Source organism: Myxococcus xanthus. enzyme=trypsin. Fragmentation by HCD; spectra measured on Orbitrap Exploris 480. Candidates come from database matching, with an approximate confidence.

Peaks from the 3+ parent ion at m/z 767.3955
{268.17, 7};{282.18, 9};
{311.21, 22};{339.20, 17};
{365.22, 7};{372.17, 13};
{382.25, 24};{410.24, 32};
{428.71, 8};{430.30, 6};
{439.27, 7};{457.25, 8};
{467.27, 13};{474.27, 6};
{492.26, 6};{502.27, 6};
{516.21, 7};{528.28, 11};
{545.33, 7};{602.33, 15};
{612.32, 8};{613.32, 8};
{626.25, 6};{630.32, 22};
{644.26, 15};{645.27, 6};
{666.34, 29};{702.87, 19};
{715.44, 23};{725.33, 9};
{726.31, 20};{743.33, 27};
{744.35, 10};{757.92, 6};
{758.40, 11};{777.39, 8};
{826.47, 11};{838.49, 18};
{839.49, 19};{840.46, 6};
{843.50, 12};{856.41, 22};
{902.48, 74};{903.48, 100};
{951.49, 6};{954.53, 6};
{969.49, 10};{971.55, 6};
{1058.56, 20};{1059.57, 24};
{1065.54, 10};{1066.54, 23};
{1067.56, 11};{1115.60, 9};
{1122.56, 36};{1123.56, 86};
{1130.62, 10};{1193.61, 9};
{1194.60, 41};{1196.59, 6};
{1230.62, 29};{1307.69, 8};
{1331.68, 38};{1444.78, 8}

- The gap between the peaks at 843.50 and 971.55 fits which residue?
  They sit 128.05 apart, and that matches glutamine (Q) (residue mass 128.06).

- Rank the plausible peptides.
  QSNADQVLITN(deam)GSQQGIDLVAK, 95%

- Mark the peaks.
  y4 at 430.30, b5 at 516.21, y5 at 545.33, b6-H2O at 626.25, b6 at 644.26, y13^2 at 666.34, y7 at 715.44, b7-H2O at 725.33, b7-NH3 at 726.31, b7 at 743.33, y8-NH3 at 826.47, y8 at 843.50, b8 at 856.41, b9-H2O at 951.49, y9-NH3 at 954.53, b9 at 969.49, y9 at 971.55, y10 at 1058.56, y10+i at 1059.57, y11 at 1115.60, y12 at 1230.62, y13 at 1331.68, y14 at 1444.78

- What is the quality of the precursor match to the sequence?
  Error in ppm: -0.4 (calculated m/z 767.3958).

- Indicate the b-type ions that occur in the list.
  b5, b6, b7, b8 and b9.